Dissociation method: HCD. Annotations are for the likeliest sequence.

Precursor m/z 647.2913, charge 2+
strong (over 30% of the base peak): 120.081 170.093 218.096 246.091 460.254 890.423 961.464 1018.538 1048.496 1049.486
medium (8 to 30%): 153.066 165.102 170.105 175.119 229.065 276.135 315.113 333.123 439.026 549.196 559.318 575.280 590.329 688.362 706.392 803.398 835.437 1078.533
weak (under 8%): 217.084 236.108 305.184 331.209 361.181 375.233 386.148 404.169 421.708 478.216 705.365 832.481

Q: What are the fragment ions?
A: y1 175.12, y3 361.18, y4 460.25, y5 575.28, y6 688.36, y7 803.40, y8 890.42, y9 961.46, y10 1048.50, b2 246.09, b3 333.12, b2-NH3 229.07, b3-H2O 315.11, b4-H2O 386.15, a2 218.10

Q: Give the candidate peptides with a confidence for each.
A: NMSASDLDVADR [almost certain, 99%]